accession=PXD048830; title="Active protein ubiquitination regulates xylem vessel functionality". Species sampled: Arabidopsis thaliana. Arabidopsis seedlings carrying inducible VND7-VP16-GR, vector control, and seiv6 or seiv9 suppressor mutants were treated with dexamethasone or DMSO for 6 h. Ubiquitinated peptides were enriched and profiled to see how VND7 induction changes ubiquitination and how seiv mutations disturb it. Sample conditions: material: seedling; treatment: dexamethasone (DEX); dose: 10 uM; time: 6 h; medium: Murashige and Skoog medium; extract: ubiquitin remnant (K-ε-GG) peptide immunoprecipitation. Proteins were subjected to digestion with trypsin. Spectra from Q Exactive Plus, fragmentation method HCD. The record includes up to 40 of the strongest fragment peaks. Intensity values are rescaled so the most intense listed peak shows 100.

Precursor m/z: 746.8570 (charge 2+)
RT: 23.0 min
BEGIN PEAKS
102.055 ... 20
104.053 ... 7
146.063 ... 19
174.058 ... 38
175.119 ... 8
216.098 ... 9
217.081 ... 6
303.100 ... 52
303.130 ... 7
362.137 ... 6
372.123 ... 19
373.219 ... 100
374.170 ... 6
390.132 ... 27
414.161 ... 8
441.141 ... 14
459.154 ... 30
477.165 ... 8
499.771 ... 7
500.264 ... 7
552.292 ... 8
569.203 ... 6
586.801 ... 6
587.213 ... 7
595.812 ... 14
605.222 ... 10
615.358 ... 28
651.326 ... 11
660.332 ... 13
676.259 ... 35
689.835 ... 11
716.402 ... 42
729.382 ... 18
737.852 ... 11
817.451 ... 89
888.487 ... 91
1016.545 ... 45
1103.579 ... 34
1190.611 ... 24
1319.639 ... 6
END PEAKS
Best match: [Acetyl]-MESSQATTK[GG]PTR
Confidence: 99%
PTMs: acetylation on the N-terminus and a diglycine remnant of ubiquitin on K9
Elemental formula: C59H101N19O24S
Precursor mass error: +0.5 ppm
Matched intensity: 93%
Protein: Probable histone H2A.5 (At5g27670, Q94F49)
Protein's organism: Arabidopsis thaliana
Residues the ladder does not order: P10-T11
Peak identities:
- 102.055: imm E
- 104.053: imm M
- 146.063: a1
- 174.058: b1
- 175.119: y1
- 216.098: int SQ
- 217.081: int ES
- 303.100: b2
- 303.130: int SSQ
- 362.137: a3
- 372.123: b3-H2O
- 373.219: y3
- 390.132: b3
- 459.154: b4-H2O
- 477.165: b4
- 499.771: y8-H2O++
- 500.264: y8-NH3++
- 552.292: y9++
- 586.801: y10-H2O++
- 587.213: b5-H2O
- 595.812: y10++
- 605.222: b5
- 615.358: y4
- 651.326: y11-H2O++
- 660.332: y11++
- 676.259: b6
- 716.402: y5
- 737.852: prec-H2O++
- 817.451: y6
- 888.487: y7
- 1016.545: y8
- 1103.579: y9
- 1190.611: y10